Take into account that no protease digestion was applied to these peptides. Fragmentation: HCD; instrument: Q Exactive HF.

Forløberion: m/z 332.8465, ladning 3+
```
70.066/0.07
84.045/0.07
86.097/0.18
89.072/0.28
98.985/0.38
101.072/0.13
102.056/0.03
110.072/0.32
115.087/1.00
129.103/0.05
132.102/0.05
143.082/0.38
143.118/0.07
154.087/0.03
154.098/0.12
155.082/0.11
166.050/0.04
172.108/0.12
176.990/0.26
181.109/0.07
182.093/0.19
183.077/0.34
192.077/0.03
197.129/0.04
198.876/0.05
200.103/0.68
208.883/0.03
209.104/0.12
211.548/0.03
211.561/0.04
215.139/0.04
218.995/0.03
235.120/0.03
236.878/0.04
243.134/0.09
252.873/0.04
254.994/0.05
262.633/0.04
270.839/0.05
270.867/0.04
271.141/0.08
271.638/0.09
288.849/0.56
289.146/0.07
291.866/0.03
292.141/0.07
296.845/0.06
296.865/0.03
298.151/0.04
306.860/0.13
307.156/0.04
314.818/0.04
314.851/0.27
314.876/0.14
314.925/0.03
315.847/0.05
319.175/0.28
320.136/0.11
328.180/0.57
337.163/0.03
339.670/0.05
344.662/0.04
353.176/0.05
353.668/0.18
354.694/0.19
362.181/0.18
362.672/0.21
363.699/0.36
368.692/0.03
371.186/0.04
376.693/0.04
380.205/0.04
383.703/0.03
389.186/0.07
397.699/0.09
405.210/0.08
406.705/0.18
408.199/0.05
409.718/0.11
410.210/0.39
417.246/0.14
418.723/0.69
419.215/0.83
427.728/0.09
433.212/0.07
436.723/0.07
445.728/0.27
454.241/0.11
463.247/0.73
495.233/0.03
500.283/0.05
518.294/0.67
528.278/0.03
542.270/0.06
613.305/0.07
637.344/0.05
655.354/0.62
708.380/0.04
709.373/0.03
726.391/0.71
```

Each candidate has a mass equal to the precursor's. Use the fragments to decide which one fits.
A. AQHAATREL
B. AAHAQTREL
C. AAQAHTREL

Option C.

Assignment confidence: 99%
Peak annotations: 132.102 -> y1, 417.246 -> y3, 518.294 -> y4, 655.354 -> y5, 328.180 -> y5^2, 726.391 -> y6, 363.699 -> y6^2, 427.728 -> y7^2, 463.247 -> y8^2, 143.082 -> b2, 271.141 -> b3, 368.692 -> b7^2, 243.134 -> y2-H2O, 500.283 -> y4-H2O, 637.344 -> y5-H2O, 319.175 -> y5-H2O^2, 708.380 -> y6-H2O, 354.694 -> y6-H2O^2, 418.723 -> y7-H2O^2, 419.215 -> y7-NH3^2, 454.241 -> y8-H2O^2, 115.087 -> a2, 172.108 -> int AQ-CO, 181.109 -> int AH-CO, 200.103 -> int AQ, 209.104 -> int AH, 337.163 -> int QAH, 408.199 -> int AQAH, 84.045 -> immonium E-H2O, 86.097 -> immonium L/I, 101.072 -> immonium Q, 102.056 -> immonium E, 110.072 -> immonium H